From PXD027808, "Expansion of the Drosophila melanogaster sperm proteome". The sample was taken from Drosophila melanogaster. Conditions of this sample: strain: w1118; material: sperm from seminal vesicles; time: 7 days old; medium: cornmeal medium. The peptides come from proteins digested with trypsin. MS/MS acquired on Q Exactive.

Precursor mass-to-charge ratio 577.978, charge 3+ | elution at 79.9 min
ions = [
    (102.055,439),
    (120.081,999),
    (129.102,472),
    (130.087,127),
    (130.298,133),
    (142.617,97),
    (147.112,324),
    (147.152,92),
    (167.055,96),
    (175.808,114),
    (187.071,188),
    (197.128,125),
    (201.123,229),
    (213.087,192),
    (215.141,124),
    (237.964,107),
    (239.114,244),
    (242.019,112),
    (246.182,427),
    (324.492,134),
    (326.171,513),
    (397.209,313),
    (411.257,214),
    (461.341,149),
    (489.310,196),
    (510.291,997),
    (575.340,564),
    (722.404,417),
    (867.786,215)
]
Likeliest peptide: LPDIAIGESNFSLEVK
Confidence: probable
Theoretical neutral mass: 1730.9091 Da
Bond coverage: 6 of 15
Source protein: MIP05510p (CG12973, Q9VP43)
Taxon: Drosophila melanogaster
Neutral mass: 1730.912 Da
Fragment assignments: [(102.06, "imm. E"), (120.08, "imm. F"), (129.10, "y1-H2O"), (130.09, "y1-NH3"), (147.11, "y1"), (187.07, "internal-GE"), (201.12, "internal-SL"), (213.09, "internal-PD"), (246.18, "y2"), (326.17, "b3"), (397.21, "internal-PDIA"), (510.29, "b5"), (575.34, "y5"), (722.40, "y6")]